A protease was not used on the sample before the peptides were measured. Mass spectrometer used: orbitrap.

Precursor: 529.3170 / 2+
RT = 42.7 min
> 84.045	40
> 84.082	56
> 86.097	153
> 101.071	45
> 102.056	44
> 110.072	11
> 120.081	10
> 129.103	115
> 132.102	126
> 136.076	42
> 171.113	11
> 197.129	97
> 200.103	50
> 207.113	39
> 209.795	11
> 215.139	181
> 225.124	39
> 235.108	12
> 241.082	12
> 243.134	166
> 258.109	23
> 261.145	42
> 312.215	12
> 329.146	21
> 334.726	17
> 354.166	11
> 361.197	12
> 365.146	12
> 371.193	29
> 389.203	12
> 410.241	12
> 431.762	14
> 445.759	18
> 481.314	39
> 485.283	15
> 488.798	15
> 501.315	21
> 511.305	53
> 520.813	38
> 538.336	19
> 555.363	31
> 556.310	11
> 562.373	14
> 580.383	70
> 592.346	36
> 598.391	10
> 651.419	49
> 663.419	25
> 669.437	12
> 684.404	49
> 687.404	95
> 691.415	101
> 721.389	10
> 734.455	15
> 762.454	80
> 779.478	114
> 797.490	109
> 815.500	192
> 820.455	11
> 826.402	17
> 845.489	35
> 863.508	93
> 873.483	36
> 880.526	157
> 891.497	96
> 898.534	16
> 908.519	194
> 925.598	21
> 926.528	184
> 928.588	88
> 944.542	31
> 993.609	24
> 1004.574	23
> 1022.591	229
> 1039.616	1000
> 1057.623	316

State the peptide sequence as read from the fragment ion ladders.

Precursor at m/z 529.3170 and 2+, hence neutral mass 1056.619 Da.

For the y series, read from the C-terminus and start from water plus a proton (19.018):
y1 132.102: +113.084 = L/I
y2 261.145: +129.043 = E
y3 389.203: +128.058 = Q
y? 687.404: +298.201 = unidentified residues
y? 815.500: +128.096 = K
y? 928.588: +113.088 = L/I
The last y ion falls 129.04 short of MH+, which corresponds to E

In the b series, reading runs from the N-terminus and begins at a proton (1.007):
b2 243.134: +242.127 = possibly E + L/I, or K + N (order not shown)
b? 598.391: +355.257 = unidentified residues
b? 669.437: +71.046 = A
b? 797.490: +128.053 = Q
b? 926.528: +129.038 = E
Subtracting water and the last b ion from MH+: 113.09 = L/I

Across the two ladders, b 598.391 to the complement of y 687.404: 227.16 = possibly K + V (order not shown)

Partial sequence: ELK(227.16 Da)AQEL. L is written for L/I.

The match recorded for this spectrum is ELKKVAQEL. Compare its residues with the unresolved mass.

227.16: KV, 227.163 by calculation
The whole peptide comes to 1056.618 Da, against 1056.619 measured.

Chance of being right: 99%
Peak assignments:
1057.623 parent
908.519 b8-H2O
815.500 y7
926.528 b8
215.139 a2
243.134 b2
86.097 Imm-L/I
132.102 y1
779.478 b7-H2O
797.490 b7
687.404 y6
928.588 y8
580.383 b5-H2O
84.082 Imm-K-NH3
651.419 b6-H2O
101.071 Imm-Q
102.056 a1
261.145 y2
84.045 Imm-E-H2O
225.124 b2-H2O
481.314 b4-H2O
371.193 y3-H2O
329.146 int(AQE)
898.534 a8
669.437 b6
389.203 y3
598.391 b5